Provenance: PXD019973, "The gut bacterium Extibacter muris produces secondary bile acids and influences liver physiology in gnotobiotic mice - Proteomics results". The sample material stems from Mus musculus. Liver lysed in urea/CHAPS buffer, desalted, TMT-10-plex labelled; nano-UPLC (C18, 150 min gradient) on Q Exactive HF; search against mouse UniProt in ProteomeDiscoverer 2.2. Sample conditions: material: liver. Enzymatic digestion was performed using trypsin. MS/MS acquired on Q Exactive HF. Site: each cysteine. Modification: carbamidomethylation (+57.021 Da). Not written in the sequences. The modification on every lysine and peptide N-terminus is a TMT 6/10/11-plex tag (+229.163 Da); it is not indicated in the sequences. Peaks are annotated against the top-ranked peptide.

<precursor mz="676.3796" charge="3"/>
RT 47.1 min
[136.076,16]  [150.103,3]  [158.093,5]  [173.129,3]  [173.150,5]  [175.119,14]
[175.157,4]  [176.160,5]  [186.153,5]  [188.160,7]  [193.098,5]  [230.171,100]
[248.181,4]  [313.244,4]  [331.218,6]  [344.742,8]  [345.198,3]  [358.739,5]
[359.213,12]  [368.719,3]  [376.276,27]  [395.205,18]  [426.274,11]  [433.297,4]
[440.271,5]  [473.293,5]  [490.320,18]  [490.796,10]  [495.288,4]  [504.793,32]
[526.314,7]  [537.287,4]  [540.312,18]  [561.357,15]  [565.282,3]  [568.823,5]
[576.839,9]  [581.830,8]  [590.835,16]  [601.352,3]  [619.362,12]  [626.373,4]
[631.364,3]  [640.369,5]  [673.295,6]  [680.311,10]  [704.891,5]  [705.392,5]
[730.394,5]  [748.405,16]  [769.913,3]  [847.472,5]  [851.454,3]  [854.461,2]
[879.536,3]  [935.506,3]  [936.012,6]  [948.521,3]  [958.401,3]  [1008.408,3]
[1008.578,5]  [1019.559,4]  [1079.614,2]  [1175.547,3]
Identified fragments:
ion	m/z
y1 +K	376.28
y2 +N	490.32
y3 +E	619.36
y4 +E	748.41
y5 +V	847.47
y6 +T	948.52
y7 +A	1019.56
b1 +E	359.21
b2^2 +K	358.74
b3 +Y	879.54
b3^2	440.27
b4 +E	1008.58
b4^2	504.79
b5 +A	1079.61
b5^2	540.31
b6^2 +T	590.84
b7^2 +V	640.37
b8^2 +E	704.89
y2-NH3	473.29
y3-H2O	601.35
y4-H2O	730.39
b6-H2O^2	581.83
b7-H2O^2	631.36
a1	331.22
immonium Y	136.08
cleaved tag	230.17
b8^2 iso1	705.39
Peptide: EKYEATVEENK
How sure: 99%
Formula: C81[13C]12H150N17[15N]3O29
Precursor error: -1.1 ppm
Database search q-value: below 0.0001
Species: Mus musculus
Order not shown by the fragments: none
Further peaks fit a co-eluting peptide: DGYDYDGYR/2 at m/z 676.80, with y1 175.12, y3 395.21, b3 565.28, y5 673.30, b4 680.31, b6 958.40, y8 1008.41